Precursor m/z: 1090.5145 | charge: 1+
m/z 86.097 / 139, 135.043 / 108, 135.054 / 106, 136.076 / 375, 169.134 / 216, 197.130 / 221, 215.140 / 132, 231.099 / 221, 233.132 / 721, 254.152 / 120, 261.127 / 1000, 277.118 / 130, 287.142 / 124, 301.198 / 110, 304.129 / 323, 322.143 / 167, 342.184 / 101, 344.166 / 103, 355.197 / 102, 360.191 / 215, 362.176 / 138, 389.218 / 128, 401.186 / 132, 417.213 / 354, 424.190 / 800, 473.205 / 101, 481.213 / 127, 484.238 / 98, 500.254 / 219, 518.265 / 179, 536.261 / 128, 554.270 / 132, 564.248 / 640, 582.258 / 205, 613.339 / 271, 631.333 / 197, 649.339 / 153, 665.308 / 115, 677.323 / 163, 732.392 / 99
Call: M[+15.9949]LYGTITEF
ID confidence: near certain
Chemical formula: C50H75N9O16S
Calculated mass: 1089.5052 Da
Error: +1.8 ppm
Share of listed intensity explained: 66%
Bonds covered: 4 of 8
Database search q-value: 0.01
Protein: MOB kinase activator 1A (MOB1A, Q9H8S9)
Position in protein: 70-78
Order not shown by the fragments: M1-L2, I6-F9
Peak annotations:
b(2): 261.127
b(3): 424.190
a(2): 233.132
b(5)-H2O: 564.248
imm(Y): 136.076
b(4)-CH4SO: 417.213
internal YGT-H2O: 304.129
b(2)-CH4SO: 197.130
internal TE: 231.099
b(3)-CH4SO: 360.191
b(5): 582.258
internal YGT: 322.143
b(6)-H2O: 677.323
imm(L/I): 86.097
internal TI: 215.140
y(2)-H2O: 277.118
b(4): 481.213
b(7)-CH4SO: 732.392

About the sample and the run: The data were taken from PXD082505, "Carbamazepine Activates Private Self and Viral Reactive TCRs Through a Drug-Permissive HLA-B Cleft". The origin of the sample is Homo sapiens. Experimental condition: strain: 721.221 B-lymphoblastoid cell line (monoallelic HLA); material: cells; genotype: HLA-B*15:02; treatment: no drug; extract: HLA class I-bound peptides (W6/32 immunoprecipitation, acid elution). A protease was not used on the sample before the peptides were measured. The instrument in this experiment was Orbitrap Fusion; ions were fragmented by HCD.